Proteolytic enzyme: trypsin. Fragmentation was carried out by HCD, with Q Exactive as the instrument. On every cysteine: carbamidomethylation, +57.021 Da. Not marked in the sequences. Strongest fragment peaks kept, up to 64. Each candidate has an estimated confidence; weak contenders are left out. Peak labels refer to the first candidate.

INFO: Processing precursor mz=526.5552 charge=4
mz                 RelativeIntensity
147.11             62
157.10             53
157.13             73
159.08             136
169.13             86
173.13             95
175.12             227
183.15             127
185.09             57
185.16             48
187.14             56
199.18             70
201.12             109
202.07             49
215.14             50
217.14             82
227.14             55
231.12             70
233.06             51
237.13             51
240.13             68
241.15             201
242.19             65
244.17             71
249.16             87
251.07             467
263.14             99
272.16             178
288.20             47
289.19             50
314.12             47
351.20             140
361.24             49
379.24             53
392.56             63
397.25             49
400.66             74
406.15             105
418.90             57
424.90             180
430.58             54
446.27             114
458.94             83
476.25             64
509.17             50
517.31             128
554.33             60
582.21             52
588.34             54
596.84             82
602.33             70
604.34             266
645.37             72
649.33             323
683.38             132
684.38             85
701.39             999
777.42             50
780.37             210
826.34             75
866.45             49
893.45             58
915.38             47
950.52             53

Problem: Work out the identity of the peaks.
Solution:
y1+ +R	175.12
y2+ +L	288.20
y4+ +GT	446.27
y5+ +A	517.31
y6+ +S	604.34
y7+ +P	701.39
y7++	351.20
b2+ +LK	242.19
b3+ +H	379.24
b8+	950.52
b10++ +KN	596.84
b11++ +P	645.37
b11+++	430.58
y7-H2O+	683.38
b3-H2O+	361.24
int. GTL	272.16

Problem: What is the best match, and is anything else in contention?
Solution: LKHVETLEKNPLPSAGTLR [0.99]

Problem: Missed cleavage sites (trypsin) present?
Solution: 2 skipped, after K2 and K9.

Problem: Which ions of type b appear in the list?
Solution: b2, b3, b8, b10 and b11.

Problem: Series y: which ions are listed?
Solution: y1, y2, y4, y5, y6 and y7.